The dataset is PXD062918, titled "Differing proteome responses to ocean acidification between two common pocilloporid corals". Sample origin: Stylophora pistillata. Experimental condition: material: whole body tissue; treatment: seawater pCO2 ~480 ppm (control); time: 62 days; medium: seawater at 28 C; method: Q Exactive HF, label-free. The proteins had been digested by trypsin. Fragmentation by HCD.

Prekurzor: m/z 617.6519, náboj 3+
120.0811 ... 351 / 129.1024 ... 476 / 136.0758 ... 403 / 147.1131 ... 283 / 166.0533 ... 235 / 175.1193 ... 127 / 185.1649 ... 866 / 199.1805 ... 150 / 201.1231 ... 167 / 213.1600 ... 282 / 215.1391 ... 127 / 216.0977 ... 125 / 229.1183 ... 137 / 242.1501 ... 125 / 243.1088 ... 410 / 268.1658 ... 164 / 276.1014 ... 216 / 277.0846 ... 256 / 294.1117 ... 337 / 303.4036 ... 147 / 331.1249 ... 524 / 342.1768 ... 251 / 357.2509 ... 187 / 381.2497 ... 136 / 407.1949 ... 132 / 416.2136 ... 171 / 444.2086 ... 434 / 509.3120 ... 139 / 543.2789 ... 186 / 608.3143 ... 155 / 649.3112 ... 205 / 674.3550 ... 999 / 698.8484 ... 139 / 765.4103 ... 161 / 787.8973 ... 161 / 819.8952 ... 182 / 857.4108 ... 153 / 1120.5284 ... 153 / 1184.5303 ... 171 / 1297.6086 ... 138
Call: VINQVLTEM(ox)DGM(ox)NVKK
Estimated probability: 90%
Elemental formula: C77H135N21O27S2 | Precursor error: +3.3 ppm | Explained intensity: 34% | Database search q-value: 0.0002 | Precursor neutral mass: 1849.934 Da
Peak identities: {"129.1024": "y(1)-H2O", "147.1131": "y(1)", "185.1649": "a(2)", "213.1600": "b(2)", "342.1768": "internal NQV", "357.2509": "y(3)-NH3", "649.3112": "y(11) 2+", "698.8484": "y(12) 2+", "787.8973": "y(14)-CH4SO 2+", "819.8952": "y(14) 2+", "1120.5284": "y(10)-CH4SO", "1184.5303": "y(10)", "1297.6086": "y(11)"}